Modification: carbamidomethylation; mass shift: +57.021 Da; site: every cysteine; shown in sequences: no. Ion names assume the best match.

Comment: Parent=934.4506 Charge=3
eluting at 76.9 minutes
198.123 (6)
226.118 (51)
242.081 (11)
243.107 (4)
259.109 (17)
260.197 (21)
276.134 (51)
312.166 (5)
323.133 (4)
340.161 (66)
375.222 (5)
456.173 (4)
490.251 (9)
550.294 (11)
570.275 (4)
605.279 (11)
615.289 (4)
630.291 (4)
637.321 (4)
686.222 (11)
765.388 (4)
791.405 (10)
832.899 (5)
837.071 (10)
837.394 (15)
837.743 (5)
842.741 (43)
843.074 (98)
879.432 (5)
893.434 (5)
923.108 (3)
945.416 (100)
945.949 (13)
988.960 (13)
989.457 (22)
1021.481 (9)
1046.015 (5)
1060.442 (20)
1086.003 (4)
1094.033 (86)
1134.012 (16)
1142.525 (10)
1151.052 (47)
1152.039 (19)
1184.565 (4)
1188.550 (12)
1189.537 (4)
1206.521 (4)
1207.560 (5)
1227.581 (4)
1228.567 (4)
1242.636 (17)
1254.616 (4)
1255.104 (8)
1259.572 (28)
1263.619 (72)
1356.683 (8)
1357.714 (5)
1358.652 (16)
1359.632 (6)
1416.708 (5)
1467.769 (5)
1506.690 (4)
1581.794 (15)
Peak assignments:
m/z 198.123: internal QP-CO
m/z 226.118: internal QP
m/z 243.107: internal QN
m/z 259.109: b2-NH3
m/z 260.197: y2
m/z 276.134: b2
m/z 340.161: internal PQN
m/z 375.222: y3
m/z 456.173: internal DPQD
m/z 490.251: y4
m/z 550.294: internal PQNPL
m/z 605.279: y5
m/z 615.289: b5
m/z 630.291: y11++
m/z 686.222: internal PQDDDD
m/z 842.741: y23+++
m/z 843.074: y23+++ iso1
m/z 945.416: y8
m/z 988.960: y18++
m/z 989.457: y18++ iso1
m/z 1060.442: y9
m/z 1094.033: y20++
m/z 1151.052: y21++
m/z 1255.104: y23-NH3++
m/z 1259.572: y11
m/z 1263.619: y23++
m/z 1358.652: y12
ID: FQPQNPLSGAQQFVAKDPQDDDDLK
Conf.: confident
PTMs: none; Elemental formula: C122H185N33O43; Error: -0.2 ppm; Intensity explained: 75%; From protein: Transcriptional adapter 1 (TADA1, Q96BN2); Protein positions: 113-137; Organism: Homo sapiens; Observed mass: 2800.330 Da; Order not shown by the fragments: F1-Q2, P3-Q4, P6-L7, S8-F13, A15-K16, P18-D20, L24-K25

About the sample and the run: Source organism: Homo sapiens. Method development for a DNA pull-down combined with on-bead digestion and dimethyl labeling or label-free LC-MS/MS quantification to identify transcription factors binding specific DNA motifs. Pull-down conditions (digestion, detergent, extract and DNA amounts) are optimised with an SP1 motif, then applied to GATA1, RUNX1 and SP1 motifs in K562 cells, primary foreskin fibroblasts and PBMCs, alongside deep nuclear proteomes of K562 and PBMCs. Digested with trypsin. The experiment used HCD for fragmentation.